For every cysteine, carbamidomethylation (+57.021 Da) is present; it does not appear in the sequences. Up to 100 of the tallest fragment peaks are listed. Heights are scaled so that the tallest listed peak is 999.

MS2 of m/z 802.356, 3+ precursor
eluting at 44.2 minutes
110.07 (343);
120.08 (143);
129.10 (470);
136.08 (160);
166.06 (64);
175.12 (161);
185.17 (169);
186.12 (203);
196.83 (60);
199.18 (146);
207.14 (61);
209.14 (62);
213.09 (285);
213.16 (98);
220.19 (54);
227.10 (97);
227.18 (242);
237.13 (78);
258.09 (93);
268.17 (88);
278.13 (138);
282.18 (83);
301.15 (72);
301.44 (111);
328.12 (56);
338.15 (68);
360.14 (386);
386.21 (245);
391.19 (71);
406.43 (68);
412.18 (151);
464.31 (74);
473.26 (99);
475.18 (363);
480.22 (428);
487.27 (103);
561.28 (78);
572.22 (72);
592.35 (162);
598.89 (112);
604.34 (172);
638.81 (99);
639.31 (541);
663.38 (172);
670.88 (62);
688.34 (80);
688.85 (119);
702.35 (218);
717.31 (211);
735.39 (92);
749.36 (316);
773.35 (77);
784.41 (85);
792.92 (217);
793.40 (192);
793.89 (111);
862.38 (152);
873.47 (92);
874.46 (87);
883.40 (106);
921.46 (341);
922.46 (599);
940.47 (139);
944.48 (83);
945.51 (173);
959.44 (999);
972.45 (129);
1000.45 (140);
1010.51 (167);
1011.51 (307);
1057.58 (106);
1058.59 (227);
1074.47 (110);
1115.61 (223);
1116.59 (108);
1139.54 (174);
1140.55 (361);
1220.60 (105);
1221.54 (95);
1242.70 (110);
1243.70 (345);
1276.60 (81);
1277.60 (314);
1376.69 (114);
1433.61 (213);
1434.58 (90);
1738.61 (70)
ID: VLSTCPDAQPDFDPCSQTPNR
Estimated confidence: 99%
Monoisotopic mass: 2404.0424 Da; Share of listed intensity explained: 28%; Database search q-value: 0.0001; Protein match: Mucin-5B (muc2.1, A0AC58IXE6)
Identified fragments:
120.08 → imm. F
175.12 → y1
185.17 → a2
213.16 → b2
282.18 → b3-H2O
386.21 → y3
412.18 → int(PDAQ)
475.18 → int(PDFD)
480.22 → y8++
487.27 → y4
561.28 → b5
702.35 → y6
717.31 → y12++
773.35 → b7
862.38 → y7
959.44 → y8
972.45 → b9
1074.47 → y9
1221.54 → y10
1433.61 → y12

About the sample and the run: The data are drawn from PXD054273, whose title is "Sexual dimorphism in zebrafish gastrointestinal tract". Source organism: Danio rerio. Sample details: material: gastrointestinal tract. The peptides result from digestion with trypsin. Instrument: Q Exactive HF; fragmentation: HCD.